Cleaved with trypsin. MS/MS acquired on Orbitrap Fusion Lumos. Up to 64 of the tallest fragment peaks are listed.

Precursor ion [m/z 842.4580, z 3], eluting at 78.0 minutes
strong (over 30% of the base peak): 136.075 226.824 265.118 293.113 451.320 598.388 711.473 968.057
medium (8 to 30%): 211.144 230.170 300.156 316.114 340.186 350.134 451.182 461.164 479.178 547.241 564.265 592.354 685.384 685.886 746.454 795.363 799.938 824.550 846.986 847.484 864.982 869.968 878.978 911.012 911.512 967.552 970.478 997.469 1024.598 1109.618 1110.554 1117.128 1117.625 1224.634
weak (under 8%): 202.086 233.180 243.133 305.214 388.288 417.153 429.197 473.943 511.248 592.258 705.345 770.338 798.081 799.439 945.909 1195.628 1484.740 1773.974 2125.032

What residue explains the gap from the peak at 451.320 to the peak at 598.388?
The observed gap, 147.068, agrees with the residue mass of phenylalanine (F), 147.068.

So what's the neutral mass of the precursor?
2524.352 Da, which is the difference m/z − 1.00728 multiplied by 3.

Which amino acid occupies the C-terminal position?
Lysine, symbol K.

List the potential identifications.
- YEGEIIQSDRPGENILLFK[TMTpro] (99%)

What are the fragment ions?
imm(Y) at 136.075, internal EI at 243.133, a2 at 265.118, b2 at 293.113, internal GEI at 300.156, tag ion at 305.214, internal EGE at 316.114, b3 at 350.134, internal EGEI at 429.197, a4 at 451.182, y1 at 451.320, b4-H2O at 461.164, b4 at 479.178, internal PGENI at 511.248, a5 at 564.265, b5 at 592.258, y2 at 598.388, b6 at 705.345, y3 at 711.473, y4 at 824.550, y12²⁺ at 846.986, y12²⁺ 13C at 847.484, y13²⁺ at 911.012, y13²⁺ 13C at 911.512, y14²⁺ at 967.552, y17²⁺ at 1117.128, y17²⁺ 13C at 1117.625

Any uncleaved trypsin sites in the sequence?
There are none.

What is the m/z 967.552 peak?
m/z 967.552 represents y14²⁺, namely the last 14 residues (IQSDRPGENILLFK), charge 2+.

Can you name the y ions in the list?
y1, y2, y3, y4, y12, y13, y14 and y17.